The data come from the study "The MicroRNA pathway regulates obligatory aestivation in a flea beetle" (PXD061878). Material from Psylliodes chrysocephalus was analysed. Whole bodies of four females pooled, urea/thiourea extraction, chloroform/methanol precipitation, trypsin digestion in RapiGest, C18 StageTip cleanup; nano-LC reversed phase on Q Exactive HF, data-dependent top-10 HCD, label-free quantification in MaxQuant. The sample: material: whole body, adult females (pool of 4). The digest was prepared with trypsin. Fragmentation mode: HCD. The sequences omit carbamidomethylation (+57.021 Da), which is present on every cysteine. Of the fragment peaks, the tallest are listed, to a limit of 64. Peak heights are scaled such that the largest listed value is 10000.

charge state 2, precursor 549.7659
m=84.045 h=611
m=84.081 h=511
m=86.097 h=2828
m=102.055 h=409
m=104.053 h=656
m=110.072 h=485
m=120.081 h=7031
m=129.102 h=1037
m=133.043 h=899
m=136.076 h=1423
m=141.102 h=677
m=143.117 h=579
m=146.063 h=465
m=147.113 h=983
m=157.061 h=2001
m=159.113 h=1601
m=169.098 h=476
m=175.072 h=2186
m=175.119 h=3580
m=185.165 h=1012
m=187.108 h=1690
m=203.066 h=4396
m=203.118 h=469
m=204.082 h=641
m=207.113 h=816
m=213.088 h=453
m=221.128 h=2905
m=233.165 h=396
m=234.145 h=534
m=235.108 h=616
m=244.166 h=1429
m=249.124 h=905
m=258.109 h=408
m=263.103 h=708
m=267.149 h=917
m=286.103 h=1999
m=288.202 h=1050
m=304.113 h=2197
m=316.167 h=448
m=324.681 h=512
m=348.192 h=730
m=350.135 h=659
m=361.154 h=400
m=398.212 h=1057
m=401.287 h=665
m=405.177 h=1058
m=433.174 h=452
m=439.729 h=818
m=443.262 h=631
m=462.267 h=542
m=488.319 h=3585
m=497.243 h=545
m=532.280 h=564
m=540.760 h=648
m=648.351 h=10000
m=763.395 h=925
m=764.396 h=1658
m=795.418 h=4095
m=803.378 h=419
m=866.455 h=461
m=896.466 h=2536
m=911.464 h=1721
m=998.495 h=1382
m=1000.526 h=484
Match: SDTFCSLIR [99%]
Modified residues: only the fixed ones | Calculated monoisotopic mass: 1097.5175 Da | Precursor error: -0.3 ppm | Share of listed intensity explained: 63% | Neutral mass: 1097.517 Da | Peptide ends: one end was not made by the enzyme | Residues the ladder does not order: S1-D2
Ions assigned: 648.351 y5 | 120.081 imm F | 203.066 b2 | 795.418 y6 | 488.319 y4 | 175.119 y1 | 221.128 internal-TF-CO | 86.097 imm L/I | 896.466 y7 | 304.113 b3 | 175.072 a2 | 286.103 b3-H2O | 398.212 y6 2+ | 288.202 y2 | 249.124 internal-TF | 133.043 imm C(cam) | 439.729 y7-H2O 2+ | 401.287 y3 | 540.760 p-H2O 2+ | 497.243 y8-H2O 2+ | 324.681 y5 2+ | 433.174 b4-H2O | 316.167 y5-NH3 2+ | 361.154 internal-CSL